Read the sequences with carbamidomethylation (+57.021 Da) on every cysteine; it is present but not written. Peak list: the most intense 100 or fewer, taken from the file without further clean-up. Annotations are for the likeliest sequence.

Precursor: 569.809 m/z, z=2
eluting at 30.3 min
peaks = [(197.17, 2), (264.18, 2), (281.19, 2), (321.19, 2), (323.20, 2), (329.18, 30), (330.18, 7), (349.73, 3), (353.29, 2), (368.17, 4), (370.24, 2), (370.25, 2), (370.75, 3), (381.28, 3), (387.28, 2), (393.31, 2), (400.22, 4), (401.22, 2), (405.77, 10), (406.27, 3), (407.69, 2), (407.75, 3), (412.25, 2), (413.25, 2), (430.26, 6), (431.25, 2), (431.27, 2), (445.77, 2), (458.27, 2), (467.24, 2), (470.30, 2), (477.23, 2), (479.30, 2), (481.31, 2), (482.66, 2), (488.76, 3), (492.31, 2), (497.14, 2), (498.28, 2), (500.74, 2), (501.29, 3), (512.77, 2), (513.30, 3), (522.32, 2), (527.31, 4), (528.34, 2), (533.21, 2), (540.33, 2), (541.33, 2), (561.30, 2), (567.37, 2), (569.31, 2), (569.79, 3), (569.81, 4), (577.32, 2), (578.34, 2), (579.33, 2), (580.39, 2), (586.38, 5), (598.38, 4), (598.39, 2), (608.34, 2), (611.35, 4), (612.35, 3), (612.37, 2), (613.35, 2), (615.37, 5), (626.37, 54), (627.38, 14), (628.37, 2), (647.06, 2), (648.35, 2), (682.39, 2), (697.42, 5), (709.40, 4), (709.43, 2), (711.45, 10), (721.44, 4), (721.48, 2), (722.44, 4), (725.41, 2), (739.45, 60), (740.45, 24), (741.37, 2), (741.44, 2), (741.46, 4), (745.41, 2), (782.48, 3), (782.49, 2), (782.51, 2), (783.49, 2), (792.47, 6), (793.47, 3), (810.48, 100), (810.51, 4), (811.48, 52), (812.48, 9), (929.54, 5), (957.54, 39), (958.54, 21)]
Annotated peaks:
329.18	y(2)
400.22	y(3)
513.30	y(4)
709.40	y(6)
430.26	b(4)
527.31	b(5)
626.37	b(6)
739.45	b(7)
810.48	b(8)
405.77	b(8)++
957.54	b(9)
413.25	b(4)-NH3
721.44	b(7)-H2O
722.44	b(7)-NH3
792.47	b(8)-H2O
598.38	a(6)
711.45	a(7)
782.48	a(8)
929.54	a(9)
431.25	b(4) isotope
627.38	b(6) isotope
740.45	b(7) isotope
958.54	b(9) isotope
Top hit: KATEPVIAFY [confident]
PTMs: none
Molecular formula: C55H83N11O15
Calculated monoisotopic mass: 1137.6070 Da
Matched intensity: 63%
Cleavages seen: 6 of 9
Source protein: Adenylate kinase isoenzyme 1 (AK1, P00568)
Residues: 155-164
Species: Homo sapiens
Stretches of unproven order: K1-E4

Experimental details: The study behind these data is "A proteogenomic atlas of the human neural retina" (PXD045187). Organism of origin: Homo sapiens. Retina homogenised, reduced/alkylated, in-solution digestion with trypsin, chymotrypsin or LysC+AspN; Evosep One C18 (30 samples/day), timsTOF Pro 2, positive mode dda-PASEF. Experimental condition: material: neural retina; clinical group: healthy (no visual impairment). Digestion: chymotrypsin. These spectra were measured on timsTOF Pro 2. Fragment masses are of low resolution, good to about 0.5 m/z.